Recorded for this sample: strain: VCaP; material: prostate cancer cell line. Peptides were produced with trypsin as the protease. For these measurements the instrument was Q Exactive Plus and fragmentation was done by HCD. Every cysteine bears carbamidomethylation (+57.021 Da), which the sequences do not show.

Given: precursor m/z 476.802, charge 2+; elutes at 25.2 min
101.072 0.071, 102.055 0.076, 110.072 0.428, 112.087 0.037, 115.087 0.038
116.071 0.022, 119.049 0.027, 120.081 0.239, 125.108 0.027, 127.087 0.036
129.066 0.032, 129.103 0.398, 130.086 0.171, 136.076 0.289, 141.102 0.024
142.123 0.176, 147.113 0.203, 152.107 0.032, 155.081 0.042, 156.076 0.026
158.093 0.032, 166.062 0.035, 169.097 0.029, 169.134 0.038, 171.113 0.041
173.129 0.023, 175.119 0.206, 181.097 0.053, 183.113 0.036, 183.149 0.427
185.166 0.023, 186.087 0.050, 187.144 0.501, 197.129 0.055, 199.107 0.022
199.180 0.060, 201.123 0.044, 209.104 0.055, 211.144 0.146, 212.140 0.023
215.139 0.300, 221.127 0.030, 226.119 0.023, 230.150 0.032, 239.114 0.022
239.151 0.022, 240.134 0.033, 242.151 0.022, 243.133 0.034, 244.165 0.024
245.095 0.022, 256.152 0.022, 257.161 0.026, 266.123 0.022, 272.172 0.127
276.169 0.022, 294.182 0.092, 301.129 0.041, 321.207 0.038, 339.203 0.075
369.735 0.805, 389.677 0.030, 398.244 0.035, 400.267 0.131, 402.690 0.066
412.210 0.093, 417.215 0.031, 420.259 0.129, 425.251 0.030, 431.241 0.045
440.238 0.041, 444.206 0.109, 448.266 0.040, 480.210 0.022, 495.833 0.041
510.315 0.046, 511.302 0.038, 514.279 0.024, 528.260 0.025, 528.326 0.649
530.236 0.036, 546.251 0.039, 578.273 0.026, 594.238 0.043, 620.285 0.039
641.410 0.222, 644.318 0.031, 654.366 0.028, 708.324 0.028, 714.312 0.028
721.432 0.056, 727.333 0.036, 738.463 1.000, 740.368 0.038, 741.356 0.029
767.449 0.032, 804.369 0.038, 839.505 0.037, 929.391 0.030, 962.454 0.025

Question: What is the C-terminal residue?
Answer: That is arginine (R).

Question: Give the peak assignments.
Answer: 175.119 (y1 +R) | 272.172 (y2 +P) | 400.267 (y3 +K) | 528.326 (y4 +Q) | 641.410 (y5 +I) | 321.207 (y5++) | 738.463 (y6 +P) | 369.735 (y6++) | 839.505 (y7 +T) | 420.259 (y7++) | 215.139 (b2 +IT) | 158.093 (y1-NH3) | 510.315 (y4-H2O) | 511.302 (y4-NH3) | 256.152 (y4-NH3++) | 721.432 (y6-NH3) | 197.129 (b2-H2O) | 294.182 (b3-H2O) | 187.144 (a2) | 171.113 (internal TP-CO) | 181.097 (internal TP-H2O) | 183.149 (internal PI-CO) | 199.107 (internal TP) | 211.144 (internal PI) | 242.151 (internal IQ) | 257.161 (internal QK) | 339.203 (internal PIQ) | 101.072 (imm Q) | 112.087 (imm R-NH3)

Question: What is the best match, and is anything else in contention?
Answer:
1. ITPIQKPR: secure

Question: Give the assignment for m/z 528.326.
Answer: Peak m/z 528.326 -> y4: the last 4 residues (QKPR), charge 1+.

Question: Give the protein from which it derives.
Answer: SWI/SNF-related matrix-associated actin-dependent regulator of chromatin subfamily A member 4 (SMARCA4, P51532), residues 352 to 359.

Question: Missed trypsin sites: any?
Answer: Zero.